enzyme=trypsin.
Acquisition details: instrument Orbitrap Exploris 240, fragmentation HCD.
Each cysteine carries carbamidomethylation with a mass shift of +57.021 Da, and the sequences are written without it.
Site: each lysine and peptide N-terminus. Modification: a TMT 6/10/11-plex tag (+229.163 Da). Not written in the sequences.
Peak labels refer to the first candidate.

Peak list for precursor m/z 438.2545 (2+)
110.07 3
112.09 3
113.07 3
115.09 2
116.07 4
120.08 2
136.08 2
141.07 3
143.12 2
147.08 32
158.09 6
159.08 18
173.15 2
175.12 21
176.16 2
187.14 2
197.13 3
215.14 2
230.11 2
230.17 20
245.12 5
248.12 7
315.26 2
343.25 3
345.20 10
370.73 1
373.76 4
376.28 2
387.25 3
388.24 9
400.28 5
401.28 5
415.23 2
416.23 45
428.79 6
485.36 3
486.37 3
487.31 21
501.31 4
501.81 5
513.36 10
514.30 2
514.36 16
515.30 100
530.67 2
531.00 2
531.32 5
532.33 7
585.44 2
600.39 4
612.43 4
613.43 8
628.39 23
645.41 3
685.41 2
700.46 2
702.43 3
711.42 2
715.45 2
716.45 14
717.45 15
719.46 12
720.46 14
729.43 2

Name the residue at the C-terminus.
The residue is alanine (A).

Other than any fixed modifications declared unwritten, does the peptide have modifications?
No, there is none to report.

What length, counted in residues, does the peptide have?
Its length is 7 residues.

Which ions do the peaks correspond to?
147.08 = y2; 248.12 = y3; 345.20 = b1; 416.23 = b2; 515.30 = b3; 628.39 = b4; 729.43 = b5; 230.11 = y3-H2O; 711.42 = b5-H2O; 388.24 = a2; 487.31 = a3; 600.39 = a4; 141.07 = int(TG-H2O); 159.08 = int(TG); 187.14 = int(IT-CO); 197.13 = int(IT-H2O); 215.14 = int(IT); 230.17 = cleaved tag

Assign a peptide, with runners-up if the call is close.
1. DAVITGA | 90%